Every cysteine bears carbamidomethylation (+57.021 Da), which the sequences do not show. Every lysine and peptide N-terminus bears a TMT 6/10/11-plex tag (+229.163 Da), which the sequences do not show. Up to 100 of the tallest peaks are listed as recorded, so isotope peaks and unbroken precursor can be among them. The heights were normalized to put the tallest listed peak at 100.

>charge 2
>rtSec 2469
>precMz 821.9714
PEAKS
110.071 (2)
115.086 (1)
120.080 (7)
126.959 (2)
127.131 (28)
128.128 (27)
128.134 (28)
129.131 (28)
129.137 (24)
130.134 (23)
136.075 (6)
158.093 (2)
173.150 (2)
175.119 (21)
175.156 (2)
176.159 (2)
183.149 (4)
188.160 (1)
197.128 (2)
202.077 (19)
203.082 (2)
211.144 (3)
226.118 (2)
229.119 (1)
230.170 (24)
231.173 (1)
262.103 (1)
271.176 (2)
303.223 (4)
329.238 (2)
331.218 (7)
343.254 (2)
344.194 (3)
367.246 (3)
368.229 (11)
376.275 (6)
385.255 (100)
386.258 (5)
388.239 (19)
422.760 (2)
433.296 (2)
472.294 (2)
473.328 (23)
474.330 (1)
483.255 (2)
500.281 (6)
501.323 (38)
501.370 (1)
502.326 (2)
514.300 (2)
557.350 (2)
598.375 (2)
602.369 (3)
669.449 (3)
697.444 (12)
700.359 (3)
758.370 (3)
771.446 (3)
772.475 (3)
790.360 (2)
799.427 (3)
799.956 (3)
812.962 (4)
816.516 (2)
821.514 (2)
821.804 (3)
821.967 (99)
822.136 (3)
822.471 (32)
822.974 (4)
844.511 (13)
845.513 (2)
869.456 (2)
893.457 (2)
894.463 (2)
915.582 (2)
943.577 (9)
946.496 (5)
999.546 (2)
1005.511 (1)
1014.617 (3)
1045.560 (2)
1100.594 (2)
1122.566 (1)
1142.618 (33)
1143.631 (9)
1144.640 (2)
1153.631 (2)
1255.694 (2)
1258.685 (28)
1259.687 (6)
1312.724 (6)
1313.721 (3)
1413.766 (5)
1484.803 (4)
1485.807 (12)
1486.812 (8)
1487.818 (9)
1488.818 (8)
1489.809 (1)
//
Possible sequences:
1) TGLPVFVAEDPLR, probability 99%
Modifications: only the fixed ones | Formula: C73[13C]4H124N17[15N]O21 | Monoisotopic mass: 1641.9293 Da | Matched intensity: 83% | Bonds covered: 11 of 12 | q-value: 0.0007 | Order not fixed by the main ion series: P11-L12
Explained peaks:
  120.08 immonium F
  127.13 tag reporter
  128.13 tag reporter
  128.13 tag reporter
  129.13 tag reporter
  129.14 tag reporter
  130.13 tag reporter
  158.09 y(1)-NH3
  175.12 y(1)
  183.15 internal LP-CO
  197.13 internal PV
  211.14 internal LP
  230.17 tag ion
  231.17 tag ion+i
  271.18 y(2)-NH3
  303.22 a(1)
  331.22 b(1)
  344.19 internal PVF
  367.25 y(3)-H2O
  368.23 y(3)-NH3
  385.26 y(3)
  386.26 y(3)+i
  388.24 b(2)
  473.33 a(3)
  474.33 a(3)+i
  483.26 y(4)-NH3
  500.28 y(4)
  501.32 b(3)
  502.33 b(3)+i
  514.30 internal PVFVA
  598.38 b(4)
  669.45 a(5)
  697.44 b(5)
  700.36 y(6)
  799.43 y(7)
  812.96 p-H2O²⁺
  816.52 a(6)
  821.97 p²⁺
  822.47 p²⁺+i
  822.97 p²⁺+2i
  844.51 b(6)
  845.51 b(6)+i
  915.58 a(7)
  943.58 b(7)
  946.50 y(8)
  1014.62 b(8)
  1045.56 y(9)
  1142.62 y(10)
  1143.63 y(10)+i
  1144.64 y(10)+2i
  1255.69 y(11)
  1258.69 b(10)
  1259.69 b(10)+i
  1312.72 y(12)
  1313.72 y(12)+i

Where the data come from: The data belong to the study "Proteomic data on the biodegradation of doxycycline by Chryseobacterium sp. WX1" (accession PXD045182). Derived from Chryseobacterium sp. P567. Experimental condition: strain: WX1; material: cells; time: 24 h; medium: doxycycline degradation medium. The protease used was trypsin. These are HCD spectra acquired on Orbitrap Exploris 480.